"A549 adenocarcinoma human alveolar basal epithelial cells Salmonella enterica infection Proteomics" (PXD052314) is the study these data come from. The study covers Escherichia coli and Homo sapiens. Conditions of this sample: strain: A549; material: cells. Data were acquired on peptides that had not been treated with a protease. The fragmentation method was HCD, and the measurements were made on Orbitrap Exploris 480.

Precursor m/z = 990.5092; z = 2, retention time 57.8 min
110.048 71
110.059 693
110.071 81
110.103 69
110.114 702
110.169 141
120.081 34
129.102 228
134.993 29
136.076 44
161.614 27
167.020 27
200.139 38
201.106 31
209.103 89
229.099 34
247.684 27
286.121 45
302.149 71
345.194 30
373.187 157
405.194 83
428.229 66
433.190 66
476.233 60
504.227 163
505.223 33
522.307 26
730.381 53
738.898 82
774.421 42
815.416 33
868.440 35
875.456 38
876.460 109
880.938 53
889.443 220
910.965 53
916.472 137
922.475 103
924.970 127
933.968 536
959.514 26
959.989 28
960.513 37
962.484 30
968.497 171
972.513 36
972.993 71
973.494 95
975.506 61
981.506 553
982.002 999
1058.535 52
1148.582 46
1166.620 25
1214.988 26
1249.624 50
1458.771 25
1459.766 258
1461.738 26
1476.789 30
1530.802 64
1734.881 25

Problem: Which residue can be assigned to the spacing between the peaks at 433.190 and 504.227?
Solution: The peaks are 71.037 apart, matching alanine (A) with residue mass 71.037.

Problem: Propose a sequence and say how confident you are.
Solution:
1. MPGFAPLTSRGSQQYRAL [confident, 99%]

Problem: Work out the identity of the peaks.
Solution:
522.31  y4
922.48  y8
1476.79  y13
738.90  y13^2
774.42  y14^2
876.46  y16^2
229.10  b2
286.12  b3
433.19  b4
504.23  b5
815.42  b8
1058.54  b10
889.44  b16^2
924.97  b17^2
1148.58  y10-NH3
1249.62  y11-NH3
1458.77  y13-H2O
1459.77  y13-NH3
730.38  y13-NH3^2
1530.80  y14-NH3
1734.88  y16-NH3
916.47  y17-NH3^2
880.94  b16-NH3^2
201.11  a2
405.19  a4
476.23  a5
981.51  p-H2O^2
982.00  p-NH3^2
302.15  int PGF
373.19  int PGFA
120.08  F immonium
136.08  Y immonium

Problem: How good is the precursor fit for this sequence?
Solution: Taking 990.5096 as the calculated m/z, the error equals -0.4 ppm.

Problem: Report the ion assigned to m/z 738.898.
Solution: m/z 738.898 is due to y13^2, that is, the last 13 residues (PLTSRGSQQYRAL), charge 2+.

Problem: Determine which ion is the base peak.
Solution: The ion observed at m/z 982.002 is p-NH3^2. It represents the whole peptide after loss of ammonia.